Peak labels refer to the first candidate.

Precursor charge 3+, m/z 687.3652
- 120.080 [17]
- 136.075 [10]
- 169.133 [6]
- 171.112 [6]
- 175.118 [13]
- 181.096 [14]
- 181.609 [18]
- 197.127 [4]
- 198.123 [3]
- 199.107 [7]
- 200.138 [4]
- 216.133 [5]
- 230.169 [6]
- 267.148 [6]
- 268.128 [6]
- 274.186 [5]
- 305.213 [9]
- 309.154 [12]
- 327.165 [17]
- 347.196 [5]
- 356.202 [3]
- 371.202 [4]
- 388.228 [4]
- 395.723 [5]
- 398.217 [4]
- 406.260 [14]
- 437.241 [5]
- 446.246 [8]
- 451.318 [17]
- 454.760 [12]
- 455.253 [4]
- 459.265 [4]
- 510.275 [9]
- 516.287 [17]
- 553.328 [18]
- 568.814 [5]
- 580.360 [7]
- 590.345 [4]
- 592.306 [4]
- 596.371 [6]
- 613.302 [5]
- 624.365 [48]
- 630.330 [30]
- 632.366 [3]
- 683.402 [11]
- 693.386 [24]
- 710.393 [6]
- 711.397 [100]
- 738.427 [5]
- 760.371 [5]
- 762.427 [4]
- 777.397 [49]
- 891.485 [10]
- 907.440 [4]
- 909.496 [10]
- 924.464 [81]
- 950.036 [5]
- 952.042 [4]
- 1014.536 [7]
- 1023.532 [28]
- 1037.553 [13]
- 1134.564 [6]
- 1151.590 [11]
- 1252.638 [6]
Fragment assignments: 175.118 -> y1; 274.186 -> y2; 388.228 -> y3; 459.265 -> y4; 516.287 -> y5; 630.330 -> y6; 777.397 -> y7; 924.464 -> y8; 1023.532 -> y9; 1151.590 -> y10; 1252.638 -> y11; 406.260 -> b1; 553.328 -> b2; 624.365 -> b3; 711.397 -> b4; 909.496 -> b6; 1037.553 -> b7; 371.202 -> y3-NH3; 613.302 -> y6-NH3; 760.371 -> y7-NH3; 907.440 -> y8-NH3; 1134.564 -> y10-NH3; 693.386 -> b4-H2O; 891.485 -> b6-H2O; 596.371 -> a3; 683.402 -> a4; 171.112 -> int PT-CO; 181.096 -> int PT-H2O; 199.107 -> int PT; 309.154 -> int PTQ-H2O; 327.165 -> int PTQ; 120.080 -> imm. F; 305.213 -> tag ion
Interpretation: [TMTpro]-TFASPTQVFFNGANVR
Reliability: firm, 99%
Could also be: none found
Molecular formula: C88[13C]7H143N23[15N]2O26; Matched intensity: 76%; Bond coverage: 15 of 15; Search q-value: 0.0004; Protein: ATP synthase F(1) complex subunit delta, mitochondrial (ATP5F1D, P30049); Organism: Homo sapiens; Precursor neutral mass: 2059.074 Da; Specificity: one end was not made by the enzyme

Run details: Biological source: Homo sapiens. The sample: material: Merkel cell carcinoma cells. Cleavage enzyme: trypsin. Tandem mass spectra were obtained on Orbitrap Eclipse by means of HCD fragmentation.